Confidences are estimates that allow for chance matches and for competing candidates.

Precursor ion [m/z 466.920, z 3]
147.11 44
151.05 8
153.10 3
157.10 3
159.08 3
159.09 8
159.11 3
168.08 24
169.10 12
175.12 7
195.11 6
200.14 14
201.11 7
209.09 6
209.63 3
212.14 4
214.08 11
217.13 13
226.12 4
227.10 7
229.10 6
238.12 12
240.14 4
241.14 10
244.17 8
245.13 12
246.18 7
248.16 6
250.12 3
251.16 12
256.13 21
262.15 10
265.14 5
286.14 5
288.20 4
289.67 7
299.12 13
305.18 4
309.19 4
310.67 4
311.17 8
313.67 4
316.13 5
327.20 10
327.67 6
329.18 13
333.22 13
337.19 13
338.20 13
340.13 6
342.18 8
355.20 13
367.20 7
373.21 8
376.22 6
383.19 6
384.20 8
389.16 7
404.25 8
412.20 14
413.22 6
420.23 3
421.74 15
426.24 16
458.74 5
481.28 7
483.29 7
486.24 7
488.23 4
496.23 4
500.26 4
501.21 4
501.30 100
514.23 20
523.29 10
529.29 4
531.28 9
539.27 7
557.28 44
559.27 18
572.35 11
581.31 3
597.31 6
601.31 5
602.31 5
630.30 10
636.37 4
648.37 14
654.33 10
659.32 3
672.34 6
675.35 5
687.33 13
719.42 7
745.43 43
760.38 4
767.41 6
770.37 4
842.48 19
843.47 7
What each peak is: y5 = 501.30, y1 = 147.11, b5 = 557.28, y7 = 745.43, int(PAS) = 256.13, y8 = 842.48, b4 = 426.24, y8^2 = 421.74, b2 = 200.14, y6 = 648.37, int(KEP-H2O) = 337.19, int(PF-CO) = 217.13, b3 = 329.18, int(KEP) = 355.20, y3 = 333.22, int(PA) = 169.10, y5^2 = 251.16, int(PF) = 245.13, int(PAS-H2O) = 238.12, b6 = 654.33, int(PPF) = 342.18, y4 = 404.25, b3-H2O = 311.17, y7^2 = 373.21, b5-H2O = 539.27, int(EP) = 227.10, y2 = 246.18, y5-H2O = 483.29, int(PM-CO) = 201.11, int(KEPM) = 486.24, int(EP-H2O) = 209.09, int(PFPA) = 413.22, int(PPFPAS) = 597.31, int(PM) = 229.10, b6^2 = 327.67, int(PP) = 195.11, int(AS) = 159.08
Best match: AKEPMPPFPASVK 99%
PTMs: none; Chemical formula: C65H103N15O17S; Calculated mass: 1397.7377 Da; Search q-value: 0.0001; Order not fixed by the main ion series: A1-K2

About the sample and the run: Biological source: Bombyx mori. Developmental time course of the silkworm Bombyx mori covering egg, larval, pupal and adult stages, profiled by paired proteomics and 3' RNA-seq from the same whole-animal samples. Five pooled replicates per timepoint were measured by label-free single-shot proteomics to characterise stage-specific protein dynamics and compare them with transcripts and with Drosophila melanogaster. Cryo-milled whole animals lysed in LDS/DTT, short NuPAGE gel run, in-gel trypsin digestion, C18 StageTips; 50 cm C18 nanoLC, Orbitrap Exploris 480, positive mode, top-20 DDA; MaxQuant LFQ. Recorded for this sample: material: whole animal; time: egg, freshly laid (white); stage: egg. The digestion used trypsin. Precursors were fragmented using HCD; instrument: Orbitrap Exploris 480.